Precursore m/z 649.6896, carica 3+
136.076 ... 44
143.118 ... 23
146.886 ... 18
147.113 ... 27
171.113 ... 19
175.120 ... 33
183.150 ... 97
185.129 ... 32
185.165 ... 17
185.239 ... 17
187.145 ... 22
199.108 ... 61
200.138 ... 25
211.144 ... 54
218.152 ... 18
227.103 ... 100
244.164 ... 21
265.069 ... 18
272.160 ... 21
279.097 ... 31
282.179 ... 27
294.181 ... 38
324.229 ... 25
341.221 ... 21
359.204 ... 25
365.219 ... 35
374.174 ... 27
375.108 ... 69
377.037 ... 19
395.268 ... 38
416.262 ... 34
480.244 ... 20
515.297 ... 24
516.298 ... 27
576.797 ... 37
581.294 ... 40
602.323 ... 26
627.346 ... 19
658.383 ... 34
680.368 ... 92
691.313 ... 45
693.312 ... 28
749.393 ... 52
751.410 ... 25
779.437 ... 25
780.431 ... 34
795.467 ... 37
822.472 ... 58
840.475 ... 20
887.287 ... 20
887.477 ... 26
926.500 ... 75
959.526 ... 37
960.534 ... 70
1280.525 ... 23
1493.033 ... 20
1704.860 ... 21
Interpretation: PLLASLAEPEFVVTDFAK (0.99)
Elemental formula: C92H143N19O27
Mass error: +3.5 ppm
Explained intensity: 35%
Bonds covered: 12 of 17
Assignments:
- 183.150: a2
- 680.368: y6
- 926.500: y8
- 211.144: b2
- 581.294: y5
- 395.268: b4
- 795.467: b8
- 576.797: y10²⁺
- 365.219: y3
- 147.113: y1
- 374.174: int PEF
- 324.229: b3
- 200.138: y2-H2O
- 779.437: y7
- 272.160: int LAS
- 480.244: y4
- 218.152: y2

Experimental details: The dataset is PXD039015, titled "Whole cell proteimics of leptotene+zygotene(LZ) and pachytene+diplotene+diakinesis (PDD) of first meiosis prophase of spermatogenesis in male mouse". Sample source (organism): Mus musculus. The proteins were cleaved with trypsin. Mass spectrometer: Q Exactive Plus. Fragmentation method: HCD.